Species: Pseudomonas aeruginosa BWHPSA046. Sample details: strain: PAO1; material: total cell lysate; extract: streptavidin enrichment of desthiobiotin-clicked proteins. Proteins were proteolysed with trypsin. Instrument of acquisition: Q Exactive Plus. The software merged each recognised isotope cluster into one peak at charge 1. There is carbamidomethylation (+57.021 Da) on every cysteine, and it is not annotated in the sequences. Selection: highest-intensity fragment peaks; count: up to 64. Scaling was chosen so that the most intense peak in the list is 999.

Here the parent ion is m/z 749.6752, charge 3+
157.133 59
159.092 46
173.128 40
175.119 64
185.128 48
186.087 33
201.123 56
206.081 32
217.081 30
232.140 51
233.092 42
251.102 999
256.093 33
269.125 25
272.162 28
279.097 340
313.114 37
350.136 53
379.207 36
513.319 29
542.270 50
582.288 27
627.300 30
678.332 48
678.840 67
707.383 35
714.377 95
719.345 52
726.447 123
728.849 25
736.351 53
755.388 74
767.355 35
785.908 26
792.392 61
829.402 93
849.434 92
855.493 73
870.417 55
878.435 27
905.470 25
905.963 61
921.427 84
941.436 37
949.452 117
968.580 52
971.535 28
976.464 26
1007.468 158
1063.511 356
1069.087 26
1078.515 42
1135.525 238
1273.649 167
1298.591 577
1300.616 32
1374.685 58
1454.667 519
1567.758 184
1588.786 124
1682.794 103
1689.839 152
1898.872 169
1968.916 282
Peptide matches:
- DYAGGTDLGVYGAHDNVYFGR 0.99
Mods: none
Calculated mass: 2246.0029 Da
Error: +0.4 ppm
Bond coverage: 15 of 20
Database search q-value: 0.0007
Protein match: NADH-quinone oxidoreductase subunit G (nuoG, Q9I0J6)
Position in protein: 163-183
Species: Pseudomonas aeruginosa
Peaks accounted for: [(175.119, "y1"), (186.087, "int(AGG)"), (217.081, "int(TD)"), (232.140, "y2"), (251.102, "a2"), (279.097, "b2"), (350.136, "b3"), (379.207, "y3"), (542.270, "y4"), (755.388, "y6"), (870.417, "y7"), (949.452, "y18^2"), (976.464, "y19-NH3^2"), (1007.468, "y8"), (1078.515, "y9"), (1135.525, "y10"), (1298.591, "y11"), (1454.667, "y13"), (1567.758, "y14"), (1682.794, "y15"), (1968.916, "y19")]